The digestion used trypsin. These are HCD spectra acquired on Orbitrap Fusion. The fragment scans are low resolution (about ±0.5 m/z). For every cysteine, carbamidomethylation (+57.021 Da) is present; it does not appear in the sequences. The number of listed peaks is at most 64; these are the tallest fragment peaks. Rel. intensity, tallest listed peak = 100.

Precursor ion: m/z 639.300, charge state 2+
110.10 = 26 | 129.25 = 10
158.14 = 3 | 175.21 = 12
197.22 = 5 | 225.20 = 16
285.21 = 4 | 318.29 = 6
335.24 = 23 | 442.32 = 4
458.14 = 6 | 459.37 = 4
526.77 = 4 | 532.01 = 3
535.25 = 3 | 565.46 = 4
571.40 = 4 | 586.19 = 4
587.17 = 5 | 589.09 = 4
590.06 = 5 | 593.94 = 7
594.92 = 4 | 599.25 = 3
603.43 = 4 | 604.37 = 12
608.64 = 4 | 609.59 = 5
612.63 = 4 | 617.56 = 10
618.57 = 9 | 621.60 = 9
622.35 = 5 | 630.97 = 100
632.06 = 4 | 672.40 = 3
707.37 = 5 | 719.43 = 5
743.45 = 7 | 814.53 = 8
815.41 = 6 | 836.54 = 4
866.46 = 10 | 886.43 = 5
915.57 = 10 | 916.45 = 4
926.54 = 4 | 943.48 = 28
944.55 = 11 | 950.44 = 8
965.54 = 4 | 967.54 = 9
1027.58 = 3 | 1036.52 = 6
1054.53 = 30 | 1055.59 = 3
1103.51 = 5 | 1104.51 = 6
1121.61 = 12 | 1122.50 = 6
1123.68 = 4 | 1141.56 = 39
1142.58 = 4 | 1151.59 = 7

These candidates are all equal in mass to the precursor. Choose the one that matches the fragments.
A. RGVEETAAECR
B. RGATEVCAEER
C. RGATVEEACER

Option: A; peptide: RGVEETAAECR.

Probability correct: 99%
Fragment annotation:
* 175.21 = y1
* 335.24 = y2
* 535.25 = y4
* 707.37 = y6
* 836.54 = y7
* 965.54 = y8
* 1121.61 = y10
* 442.32 = b4
* 571.40 = b5
* 672.40 = b6
* 743.45 = b7
* 814.53 = b8
* 943.48 = b9
* 158.14 = y1-17
* 318.29 = y2-17
* 1104.51 = y10-17
* 197.22 = b2-17
* 926.54 = b9-17
* 129.25 = a1
* 285.21 = a3
* 915.57 = a9
* 944.55 = b9 M+1
* 1122.50 = y10 M+1